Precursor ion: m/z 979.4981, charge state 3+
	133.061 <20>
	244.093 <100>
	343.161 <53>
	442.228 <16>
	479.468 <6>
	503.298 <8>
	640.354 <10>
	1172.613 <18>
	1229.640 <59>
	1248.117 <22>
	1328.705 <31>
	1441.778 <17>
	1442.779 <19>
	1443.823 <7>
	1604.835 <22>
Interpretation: DQVVYLDAQNWYLVGGGFSALHNTIR [fairly confident]
Modified residues: none
Error: +3.7 ppm
Intensity explained: 92%
Bond coverage: 10 of 25
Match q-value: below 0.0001
Source protein: Iron compound ABC transporter, periplasmic iron (BruAb2_0553, Q578G4)
Protein positions: 280-305
Species: Brucella abortus
Observed mass: 2935.472 Da
Annotation:
y4 503.298
y5 640.354
y11 1172.613
y12 1229.640
y13 1328.705
y14 1441.778
y15 1604.835
y22 2+ 1248.117
b2 244.093
b3 343.161
b4 442.228
y14 iso1 1442.779

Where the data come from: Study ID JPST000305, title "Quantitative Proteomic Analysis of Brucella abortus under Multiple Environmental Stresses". The biological source of the sample is Brucella abortus. Brucella abortus was exposed for 3 h to seven single stresses (serum, nutrient starvation, acid/heat/salt/osmotic, peroxide/nitric oxide, oxygen deficiency, iron limitation, polymyxin B) and a combined multi-stress, then compared with a control grown in tryptic soy broth. Label-free proteomics quantified the proteome changes, with two biological and two technical replicates per condition. Sample details: strain: 104-M; material: cells. Proteins were subjected to digestion with trypsin. The data come from Q Exactive.